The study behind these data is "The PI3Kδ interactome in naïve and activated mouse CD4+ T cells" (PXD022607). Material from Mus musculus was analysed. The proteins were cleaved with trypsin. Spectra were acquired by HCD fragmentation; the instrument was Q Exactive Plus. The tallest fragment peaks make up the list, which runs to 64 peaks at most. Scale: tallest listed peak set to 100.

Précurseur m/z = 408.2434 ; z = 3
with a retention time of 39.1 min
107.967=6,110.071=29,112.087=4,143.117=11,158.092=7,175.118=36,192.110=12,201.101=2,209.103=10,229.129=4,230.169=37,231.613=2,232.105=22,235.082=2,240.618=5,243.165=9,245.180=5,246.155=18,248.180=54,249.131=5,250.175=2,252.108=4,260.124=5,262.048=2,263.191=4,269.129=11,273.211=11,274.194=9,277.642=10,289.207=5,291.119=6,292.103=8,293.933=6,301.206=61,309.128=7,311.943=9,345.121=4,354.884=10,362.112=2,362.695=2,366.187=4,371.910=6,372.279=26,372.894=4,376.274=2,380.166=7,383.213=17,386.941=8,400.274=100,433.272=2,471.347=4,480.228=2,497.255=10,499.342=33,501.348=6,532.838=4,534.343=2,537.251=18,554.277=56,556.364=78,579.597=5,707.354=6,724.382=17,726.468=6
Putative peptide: [+229.1629]-AVVGLGNHAR
Certainty: near certain
Chemical formula: C50[13C]4H92N17[15N]O14; Mass error: -5.0 ppm; Backbone bonds with an ion: 9 of 9; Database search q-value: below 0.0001; From protein: FMR1-interacting protein NUFIP1 (Nufip1, Q9QXX8); Measured neutral mass: 1221.708 Da; Order not shown by the fragments: none
Fragment assignments:
ion	m/z
y1	175.118
y2	246.155
y3	383.213
y3²⁺	192.110
y4	497.255
y4²⁺	249.131
y5	554.277
y5²⁺	277.642
y7	724.382
y7²⁺	362.695
b1	301.206
b2	400.274
b3	499.342
b4	556.364
b6	726.468
y1-NH3	158.092
y2-NH3	229.129
y3-NH3	366.187
y4-NH3	480.228
y4-NH3²⁺	240.618
y5-NH3	537.251
y5-NH3²⁺	269.129
y7-NH3	707.354
a1	273.211
a2	372.279
a3	471.347
int. HA	209.103
int. NH	252.108
int. GNH	309.128
int. GNHA	380.166
H immonium	110.071
R-NH3 immonium	112.087
intact tag	230.169